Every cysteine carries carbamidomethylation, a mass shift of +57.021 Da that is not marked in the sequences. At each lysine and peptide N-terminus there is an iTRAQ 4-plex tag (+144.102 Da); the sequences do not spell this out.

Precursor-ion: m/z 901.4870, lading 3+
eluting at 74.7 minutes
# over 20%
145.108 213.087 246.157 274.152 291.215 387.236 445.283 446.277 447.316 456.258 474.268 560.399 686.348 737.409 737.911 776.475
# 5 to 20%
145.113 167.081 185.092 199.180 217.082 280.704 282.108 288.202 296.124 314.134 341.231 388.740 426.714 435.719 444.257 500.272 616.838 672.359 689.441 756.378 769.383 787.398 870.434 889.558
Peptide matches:
1. EISPDTTLLDLQNNDISELRK (prob. 99%)
Modifications: only the fixed ones
Calculated monoisotopic mass: 2701.4378 Da
Backbone bonds with an ion: 13 of 20
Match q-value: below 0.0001
From protein: Biglycan (BGN, P21810)
Residues whose order the peaks leave open: P4-D5, T7-D10, L11-Q12, N13-D15
Fragment annotation: 145.108 is whole tag, 167.081 is internal-SP-H2O, 185.092 is internal-SP, 213.087 is internal-PD, 217.082 is internal-DT, 246.157 is a1, 274.152 is b1, 280.704 is y3^2+, 291.215 is y1, 296.124 is internal-PDT-H2O, 314.134 is internal-PDT, 387.236 is b2, 388.740 is y5^2+, 445.283 is y6^2+, 446.277 is a3, 447.316 is y2, 456.258 is b3-H2O, 474.268 is b3, 560.399 is y3, 616.838 is y9^2+, 672.359 is y10-NH3^2+, 686.348 is b5, 689.441 is y4, 737.409 is y11^2+, 737.911 is y11^2+ M+1, 769.383 is b6-H2O, 776.475 is y5, 787.398 is b6, 870.434 is b7-H2O, 889.558 is y6

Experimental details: Source organism: Homo sapiens. Sample conditions: material: brain vessel tissue; groups in itraq mix: control and three intracranial aneurysm subgroups (pooled). The proteins were cleaved with trypsin. Spectra from LTQ Orbitrap, fragmentation method HCD.